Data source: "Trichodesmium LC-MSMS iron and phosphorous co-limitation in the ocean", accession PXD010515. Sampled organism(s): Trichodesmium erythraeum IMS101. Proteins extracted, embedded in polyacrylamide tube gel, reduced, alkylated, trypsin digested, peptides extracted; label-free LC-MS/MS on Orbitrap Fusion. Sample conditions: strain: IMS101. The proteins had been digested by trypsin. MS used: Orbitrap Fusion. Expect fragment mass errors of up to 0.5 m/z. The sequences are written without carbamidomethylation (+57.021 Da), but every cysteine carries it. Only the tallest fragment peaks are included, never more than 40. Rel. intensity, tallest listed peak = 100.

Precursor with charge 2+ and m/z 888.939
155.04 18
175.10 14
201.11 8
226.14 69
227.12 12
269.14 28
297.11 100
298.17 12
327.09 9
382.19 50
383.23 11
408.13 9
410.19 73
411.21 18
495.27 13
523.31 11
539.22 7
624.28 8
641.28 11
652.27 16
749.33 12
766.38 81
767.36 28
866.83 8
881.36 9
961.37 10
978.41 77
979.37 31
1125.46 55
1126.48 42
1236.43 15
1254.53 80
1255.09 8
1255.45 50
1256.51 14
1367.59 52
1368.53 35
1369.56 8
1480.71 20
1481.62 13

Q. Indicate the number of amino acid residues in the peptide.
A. Number of residues: 15.

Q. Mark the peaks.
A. y1 175.10, y4 652.27, y5 766.38, y6 881.36, y7 978.41, y8 1125.46, y9 1254.53, y10 1367.59, y11 1480.71, b2 155.04, b3 226.14, b4 297.11, b5 410.19, b6 523.31, y5-NH3 749.33, y7-NH3 961.37, y9-H2O 1236.43, a4 269.14, a5 382.19, a6 495.27, a7 624.28, b5 isotope 411.21, y5 isotope 767.36, y7 isotope 979.37, y8 isotope 1126.48, y10 isotope 1368.53, y11 isotope 1481.62

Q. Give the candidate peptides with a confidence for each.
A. PGAALIEFPDNWQYR
ID confidence: 99%
Other possibilities: n/a

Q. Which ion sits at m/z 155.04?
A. The peak at m/z 155.04 belongs to b2, i.e. the first 2 residues (PG), charge 1+.

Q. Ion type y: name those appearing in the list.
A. y1, y4, y5, y6, y7, y8, y9, y10 and y11.